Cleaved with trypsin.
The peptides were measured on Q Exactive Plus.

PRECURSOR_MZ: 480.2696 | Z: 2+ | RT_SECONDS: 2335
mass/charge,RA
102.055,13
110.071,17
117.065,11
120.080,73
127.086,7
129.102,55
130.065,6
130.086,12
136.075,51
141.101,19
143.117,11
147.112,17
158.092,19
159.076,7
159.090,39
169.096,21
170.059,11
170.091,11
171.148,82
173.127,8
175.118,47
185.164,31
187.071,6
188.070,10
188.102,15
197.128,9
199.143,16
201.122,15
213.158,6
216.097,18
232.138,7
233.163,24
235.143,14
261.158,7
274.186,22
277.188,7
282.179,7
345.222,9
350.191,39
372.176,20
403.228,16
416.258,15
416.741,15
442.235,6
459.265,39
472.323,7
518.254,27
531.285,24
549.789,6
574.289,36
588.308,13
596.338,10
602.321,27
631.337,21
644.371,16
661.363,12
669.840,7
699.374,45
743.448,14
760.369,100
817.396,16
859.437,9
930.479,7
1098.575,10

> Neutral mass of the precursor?
Computed: 958.525 Da. Method: (m/z − 1.00728) × 2.

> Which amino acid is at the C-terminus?
It is arginine (R).

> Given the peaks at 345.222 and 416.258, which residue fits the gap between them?
They sit 71.036 apart, and that matches alanine (A) (residue mass 71.037).

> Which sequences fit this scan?
LFPADAVAR - 0.99

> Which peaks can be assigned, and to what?
120.08 imm. F, 158.09 y1-NH3, 175.12 y1, 233.16 a2, 261.16 b2, 345.22 y3, 350.19 y7^2+, 416.26 y4, 531.29 y5, 602.32 y6, 699.37 y7

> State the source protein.
Aminotransferase class I/classII large domain-containing protein (PHATRDRAFT_34010, B7FUH0), residues 80 to 88.

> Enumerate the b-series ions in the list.
b2.

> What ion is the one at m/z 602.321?
Ion: y6. m/z: 602.321. Corresponds to the last 6 residues (ADAVAR), charge 1+.

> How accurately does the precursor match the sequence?
Calc. m/z 480.2691, error +1.1 ppm.